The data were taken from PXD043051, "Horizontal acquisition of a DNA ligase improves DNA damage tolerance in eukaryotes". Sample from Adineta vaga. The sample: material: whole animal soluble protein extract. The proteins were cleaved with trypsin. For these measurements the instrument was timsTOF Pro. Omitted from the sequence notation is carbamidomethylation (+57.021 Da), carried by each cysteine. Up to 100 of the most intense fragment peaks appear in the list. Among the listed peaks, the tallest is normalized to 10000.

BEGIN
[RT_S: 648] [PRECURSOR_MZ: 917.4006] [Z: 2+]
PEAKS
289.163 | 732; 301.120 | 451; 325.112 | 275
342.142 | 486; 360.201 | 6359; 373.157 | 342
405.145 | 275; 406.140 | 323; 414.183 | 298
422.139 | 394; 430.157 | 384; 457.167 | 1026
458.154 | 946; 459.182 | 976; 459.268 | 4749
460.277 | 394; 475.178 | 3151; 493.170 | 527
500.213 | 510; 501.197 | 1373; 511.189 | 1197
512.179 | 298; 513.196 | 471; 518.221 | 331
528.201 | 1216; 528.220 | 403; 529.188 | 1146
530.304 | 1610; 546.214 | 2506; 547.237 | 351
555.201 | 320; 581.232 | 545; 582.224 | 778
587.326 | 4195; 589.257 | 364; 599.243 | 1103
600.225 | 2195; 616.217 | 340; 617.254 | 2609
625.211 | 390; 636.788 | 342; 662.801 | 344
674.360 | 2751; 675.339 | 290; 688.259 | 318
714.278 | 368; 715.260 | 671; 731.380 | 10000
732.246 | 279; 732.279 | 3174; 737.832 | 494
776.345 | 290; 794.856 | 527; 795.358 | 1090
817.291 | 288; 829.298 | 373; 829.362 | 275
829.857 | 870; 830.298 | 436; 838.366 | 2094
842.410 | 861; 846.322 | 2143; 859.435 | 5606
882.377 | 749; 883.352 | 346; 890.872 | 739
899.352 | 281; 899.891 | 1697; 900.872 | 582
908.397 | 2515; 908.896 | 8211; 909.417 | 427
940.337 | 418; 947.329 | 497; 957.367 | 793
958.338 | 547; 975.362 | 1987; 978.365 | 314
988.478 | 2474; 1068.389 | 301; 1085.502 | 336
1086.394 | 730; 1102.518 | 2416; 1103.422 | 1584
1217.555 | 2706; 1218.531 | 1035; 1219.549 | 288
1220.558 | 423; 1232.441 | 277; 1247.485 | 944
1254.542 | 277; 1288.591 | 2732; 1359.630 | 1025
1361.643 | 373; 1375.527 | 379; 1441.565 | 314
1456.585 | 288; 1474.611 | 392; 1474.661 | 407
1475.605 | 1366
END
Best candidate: GNTTGDANDDQASGAVANR [probable]; or GNTTGDADNDQASGAVANR [outside chance]
Two adjacent residues could be the other way round.
Theoretical neutral mass: 1832.7885 Da; Bond coverage: 9 of 18; Observed mass: 1832.787 Da
Annotation (best match): y2 (289.163) | y3 (360.201) | int DDQA (430.157) | y4 (459.268) | a6 (518.221) | b6-H2O (528.201) | b6-NH3 (529.188) | y5 (530.304) | b6 (546.214) | y6 (587.326) | a7 (589.257) | b7-H2O (599.243) | b7-NH3 (600.225) | b7 (617.254) | y7 (674.360) | b8-NH3 (714.278) | b9-NH3 (829.298) | b9 (846.322) | parent-H2O^2 (908.397) | parent-NH3^2 (908.896) | y10 (988.478) | y11-H2O (1085.502) | y12 (1217.555) | b13 (1247.485) | y13 (1288.591) | b15 (1375.527) | b16-H2O (1456.585) | b16 (1474.611)